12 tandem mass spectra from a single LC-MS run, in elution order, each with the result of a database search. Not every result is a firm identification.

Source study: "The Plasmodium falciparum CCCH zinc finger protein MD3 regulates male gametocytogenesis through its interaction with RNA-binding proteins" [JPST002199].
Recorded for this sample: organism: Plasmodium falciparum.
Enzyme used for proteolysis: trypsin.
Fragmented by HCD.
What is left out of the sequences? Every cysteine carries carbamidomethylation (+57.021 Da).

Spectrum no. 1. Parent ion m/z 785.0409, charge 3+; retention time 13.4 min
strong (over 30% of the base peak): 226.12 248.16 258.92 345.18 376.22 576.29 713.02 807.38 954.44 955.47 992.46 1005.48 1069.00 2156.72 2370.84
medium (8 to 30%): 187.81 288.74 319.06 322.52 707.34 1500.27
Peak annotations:
248.16: y(2)
376.22: y(4)
576.29: y(6)
807.38: y(8)
992.46: y(10)
954.44: y(20)++
1069.00: y(22)++
345.18: b(3)
Rank 1: TDKTGASTNAATNKGQCAAEGATK (confidence 90%)
Calculated mass: 2352.0976 Da

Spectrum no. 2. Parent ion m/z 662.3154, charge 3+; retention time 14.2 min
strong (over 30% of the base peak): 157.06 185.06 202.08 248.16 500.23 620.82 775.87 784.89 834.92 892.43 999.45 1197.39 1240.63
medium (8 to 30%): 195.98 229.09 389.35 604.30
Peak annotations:
248.16: y(2)
604.30: y(5)
999.45: y(8)
500.23: y(8)++
1240.63: y(10)
620.82: y(10)++
834.92: y(14)++
892.43: y(15)++
202.08: b(2)
775.87: y(13)-NH3++
185.06: b(2)-NH3
229.09: internal-NN
Rank 1: SNDTNNVIKHEENNQTK (confidence 90%)
Calculated mass: 1983.9246 Da

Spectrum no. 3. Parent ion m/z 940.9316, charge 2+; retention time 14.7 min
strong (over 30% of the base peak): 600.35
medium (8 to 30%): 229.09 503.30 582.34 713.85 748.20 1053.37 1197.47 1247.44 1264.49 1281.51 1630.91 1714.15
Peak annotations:
503.30: y(4)
600.35: y(5)
229.09: b(2)
1281.51: b(11)
1264.49: b(11)-NH3
Rank 1: NNNLNDTHNEDPPMKK (confidence 60%)

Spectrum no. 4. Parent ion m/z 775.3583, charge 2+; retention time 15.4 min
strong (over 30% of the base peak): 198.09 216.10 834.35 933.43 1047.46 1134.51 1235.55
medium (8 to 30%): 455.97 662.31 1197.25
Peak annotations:
662.31: y(6)
834.35: y(8)
933.43: y(9)
1047.46: y(10)
1134.51: y(11)
1235.55: y(12)
216.10: b(3)
198.09: b(3)-H2O
Rank 1: GSAVTSNVGDTNNDAK (confidence 90%)
Calculated mass: 1548.7016 Da

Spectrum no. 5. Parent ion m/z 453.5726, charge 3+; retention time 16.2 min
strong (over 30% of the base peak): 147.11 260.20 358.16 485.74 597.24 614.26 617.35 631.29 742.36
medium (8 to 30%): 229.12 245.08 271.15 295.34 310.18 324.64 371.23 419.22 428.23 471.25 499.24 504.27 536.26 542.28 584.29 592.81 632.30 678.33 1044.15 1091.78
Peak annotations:
147.11: y(1)
260.20: y(2)
504.27: y(4)
617.35: y(5)
271.15: b(2)
499.24: b(4)
614.26: b(5)
742.36: b(6)
428.23: b(7)++
485.74: b(8)++
371.23: y(3)-H2O
597.24: b(5)-NH3
419.22: b(7)-H2O++
229.12: internal-LD
245.08: internal-DE
358.16: internal-LDE
Rank 1: NRNNDKLDELK (confidence 99%)
Calculated mass: 1357.6950 Da

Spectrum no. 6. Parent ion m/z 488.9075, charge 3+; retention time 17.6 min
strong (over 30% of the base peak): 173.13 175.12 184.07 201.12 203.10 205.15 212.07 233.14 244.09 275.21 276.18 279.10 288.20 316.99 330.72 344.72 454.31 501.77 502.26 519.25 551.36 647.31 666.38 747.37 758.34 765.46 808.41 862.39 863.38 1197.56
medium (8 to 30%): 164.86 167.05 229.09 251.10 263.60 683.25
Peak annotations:
275.21: y(2)
551.36: y(4)
276.18: y(4)++
666.38: y(5)
765.46: y(6)
229.09: b(2)
212.07: b(2)-NH3
683.25: b(6)-NH3
Rank 1: NNNNNEVDYIKK (confidence 90%)
Calculated mass: 1463.7005 Da

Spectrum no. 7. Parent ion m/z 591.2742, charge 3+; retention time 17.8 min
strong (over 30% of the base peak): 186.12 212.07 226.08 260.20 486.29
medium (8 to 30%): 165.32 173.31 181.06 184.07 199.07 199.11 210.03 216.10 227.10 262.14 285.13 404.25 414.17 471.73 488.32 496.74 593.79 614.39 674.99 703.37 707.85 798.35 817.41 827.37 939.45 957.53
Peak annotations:
260.20: y(2)
486.29: y(4)
614.39: y(5)
957.53: y(8)
593.79: y(10)++
707.85: y(12)++
226.08: b(2)-H2O
216.10: a(2)
199.11: internal-PE-CO
227.10: internal-PE
Rank 1: ENNNNNDDEVKPELK (confidence 90%)
Calculated mass: 1770.8020 Da

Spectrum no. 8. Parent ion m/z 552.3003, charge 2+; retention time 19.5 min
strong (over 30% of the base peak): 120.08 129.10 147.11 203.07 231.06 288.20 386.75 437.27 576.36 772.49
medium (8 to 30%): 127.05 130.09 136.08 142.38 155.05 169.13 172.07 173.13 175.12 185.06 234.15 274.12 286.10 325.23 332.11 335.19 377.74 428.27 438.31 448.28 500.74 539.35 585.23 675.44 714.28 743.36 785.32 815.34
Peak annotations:
147.11: y(1)
234.15: y(2)
335.19: y(3)
448.28: y(4)
576.36: y(5)
675.44: y(6)
772.49: y(7)
386.75: y(7)++
437.27: y(8)++
231.06: b(2)
332.11: b(3)
129.10: y(1)-H2O
130.09: y(1)-NH3
377.74: y(7)-H2O++
428.27: y(8)-H2O++
203.07: a(2)
325.23: internal-PVK
438.31: internal-PVKL
Rank 1: DDTPVKLTSK (confidence 99%)
Calculated mass: 1102.5870 Da

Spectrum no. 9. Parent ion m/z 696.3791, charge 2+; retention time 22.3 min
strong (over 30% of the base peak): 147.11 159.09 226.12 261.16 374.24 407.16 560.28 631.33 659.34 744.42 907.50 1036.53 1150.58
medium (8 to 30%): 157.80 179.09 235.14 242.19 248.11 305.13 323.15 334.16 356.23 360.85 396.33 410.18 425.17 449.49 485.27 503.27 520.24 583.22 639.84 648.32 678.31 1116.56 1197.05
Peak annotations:
147.11: y(1)
261.16: y(2)
374.24: y(3)
631.33: y(5)
744.42: y(6)
907.50: y(7)
1036.53: y(8)
1150.58: y(9)
639.84: y(10)++
242.19: b(2)
356.23: b(3)
485.27: b(4)
407.16: internal-NEY
520.24: internal-NEYI
Rank 1: IKNEYIEQINK (confidence 99%)
Calculated mass: 1390.7456 Da

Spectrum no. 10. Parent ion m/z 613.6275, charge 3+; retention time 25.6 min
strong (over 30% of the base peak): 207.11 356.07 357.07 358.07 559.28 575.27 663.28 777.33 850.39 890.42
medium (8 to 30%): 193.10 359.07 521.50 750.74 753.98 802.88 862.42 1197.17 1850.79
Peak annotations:
575.27: y(5)
850.39: y(7)
663.28: b(5)
777.33: b(6)
890.42: b(7)
Rank 1: NRYDNNLVFQPSDEK (confidence 90%)
Calculated mass: 1837.8595 Da

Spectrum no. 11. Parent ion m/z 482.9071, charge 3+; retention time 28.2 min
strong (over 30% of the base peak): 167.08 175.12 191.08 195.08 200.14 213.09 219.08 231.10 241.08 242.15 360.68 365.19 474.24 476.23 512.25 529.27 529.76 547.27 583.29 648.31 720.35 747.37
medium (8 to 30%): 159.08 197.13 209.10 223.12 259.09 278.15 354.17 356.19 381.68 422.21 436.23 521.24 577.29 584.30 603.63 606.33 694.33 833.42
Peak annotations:
278.15: y(2)
365.19: y(3)
512.25: y(4)
583.29: y(5)
720.35: y(6)
360.68: y(6)++
474.24: y(8)++
259.09: b(2)
529.27: y(9)-H2O++
529.76: y(9)-NH3++
241.08: b(2)-H2O
354.17: b(3)-H2O
231.10: a(2)
436.23: internal-NIHA
Rank 1: EELQNIHAFSMK (confidence 99%)
Calculated mass: 1445.6973 Da

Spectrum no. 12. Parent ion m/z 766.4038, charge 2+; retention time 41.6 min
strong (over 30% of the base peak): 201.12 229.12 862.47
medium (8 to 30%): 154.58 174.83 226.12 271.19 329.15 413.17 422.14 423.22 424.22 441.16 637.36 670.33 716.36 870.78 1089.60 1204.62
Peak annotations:
423.22: y(3)
637.36: y(5)
862.47: y(7)
1089.60: y(9)
1204.62: y(10)
229.12: b(2)
670.33: b(6)
201.12: a(2)
226.12: internal-PQ
329.15: internal-VDN
716.36: internal-PQTLFE
Rank 1: DLVDNLPQTLFEK (confidence 99%)
Calculated mass: 1530.7930 Da